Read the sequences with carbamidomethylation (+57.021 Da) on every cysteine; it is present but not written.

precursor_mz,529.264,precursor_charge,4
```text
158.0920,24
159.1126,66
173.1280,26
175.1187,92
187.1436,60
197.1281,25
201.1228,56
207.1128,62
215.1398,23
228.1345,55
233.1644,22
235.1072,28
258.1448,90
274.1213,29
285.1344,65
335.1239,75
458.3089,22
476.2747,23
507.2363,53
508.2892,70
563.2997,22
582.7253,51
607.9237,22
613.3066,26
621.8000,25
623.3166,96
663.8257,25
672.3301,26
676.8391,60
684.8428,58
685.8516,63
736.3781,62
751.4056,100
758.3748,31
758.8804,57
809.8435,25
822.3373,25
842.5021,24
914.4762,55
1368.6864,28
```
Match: INAYHFPDELYKDGYIR (confidence 99%)
PTMs: none
Chemical formula: C99H140N24O28
Calculated mass: 2113.0269 Da
Explained intensity: 36%
Bond coverage: 8 of 16
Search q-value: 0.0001
Protein match: Ufm1-specific protease 2 (Ufsp2, Q99K23)
Protein's organism: Mus musculus
Measured neutral mass: 2113.027 Da
Order not fixed by the main ion series: I1-N2, A3-H5, P7-L10, G14-I16
Fragment annotation: y(6) = 751.41; y(5) = 623.32; y(1) = 175.12; y(4) = 508.29; y(11)^2 = 684.84; y(12)^2 13C = 758.88; b(2) = 228.13; y(7) = 914.48; y(12)^2 = 758.37; y(11) = 1368.69; y(1)-NH3 = 158.09

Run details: The material is from Mus musculus. Sample details: strain: conditionally immortalized mouse podocyte line; material: differentiated podocytes (cultured cells); treatment: dasatinib; dose: 2 µM; time: 1 h treatment; extract: phosphotyrosine immunoprecipitation, in-gel trypsin digest. The proteins were cleaved with trypsin. Measured on Q Exactive.